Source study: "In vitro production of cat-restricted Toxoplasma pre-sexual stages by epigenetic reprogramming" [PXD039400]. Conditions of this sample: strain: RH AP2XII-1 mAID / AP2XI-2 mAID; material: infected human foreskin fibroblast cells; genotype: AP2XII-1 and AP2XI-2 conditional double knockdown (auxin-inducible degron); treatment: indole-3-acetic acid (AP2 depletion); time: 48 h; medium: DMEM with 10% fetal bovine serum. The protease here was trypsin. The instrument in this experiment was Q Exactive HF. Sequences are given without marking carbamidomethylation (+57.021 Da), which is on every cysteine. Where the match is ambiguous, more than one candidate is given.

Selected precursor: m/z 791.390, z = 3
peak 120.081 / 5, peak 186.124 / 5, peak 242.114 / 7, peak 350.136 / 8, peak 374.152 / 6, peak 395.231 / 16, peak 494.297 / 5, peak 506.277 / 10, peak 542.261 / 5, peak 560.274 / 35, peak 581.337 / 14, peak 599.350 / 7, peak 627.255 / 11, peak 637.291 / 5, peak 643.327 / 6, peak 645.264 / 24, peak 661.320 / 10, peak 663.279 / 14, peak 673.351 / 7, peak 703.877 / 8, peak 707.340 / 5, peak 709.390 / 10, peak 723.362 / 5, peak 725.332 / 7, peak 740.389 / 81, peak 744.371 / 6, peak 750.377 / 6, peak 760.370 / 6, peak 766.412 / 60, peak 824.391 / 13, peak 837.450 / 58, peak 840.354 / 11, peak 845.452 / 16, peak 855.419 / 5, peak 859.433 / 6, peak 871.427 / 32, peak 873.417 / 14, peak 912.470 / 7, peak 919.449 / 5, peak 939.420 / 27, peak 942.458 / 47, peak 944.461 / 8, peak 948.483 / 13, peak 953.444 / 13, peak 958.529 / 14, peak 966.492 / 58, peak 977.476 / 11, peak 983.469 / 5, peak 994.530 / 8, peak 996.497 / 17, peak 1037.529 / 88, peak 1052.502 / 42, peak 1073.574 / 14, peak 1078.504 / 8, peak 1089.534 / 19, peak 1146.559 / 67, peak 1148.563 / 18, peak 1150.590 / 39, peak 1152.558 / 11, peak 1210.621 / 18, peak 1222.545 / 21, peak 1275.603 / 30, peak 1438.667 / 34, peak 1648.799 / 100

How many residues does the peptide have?
It has 22 residues.

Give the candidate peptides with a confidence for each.
NVCSTTPLSFDIAEAGQSVTFK
Confidence: 99%

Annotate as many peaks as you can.
Imm-F 120.081, a2 186.124, int. SFD 350.136, b3 374.152, y3 395.231, y4 494.297, int. PLSFD 560.274, y5 581.337, b6-H2O 645.264, b6 663.279, y6 709.390, y14++ 750.377, y7 766.412, y8 837.450, b8 873.417, y9-H2O 948.483, y9 966.492, y10 1037.529, b11 1222.545

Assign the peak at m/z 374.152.
That peak, m/z 374.152, is b3: the first 3 residues (NVC), charge 1+.

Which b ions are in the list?
b3, b6, b8 and b11.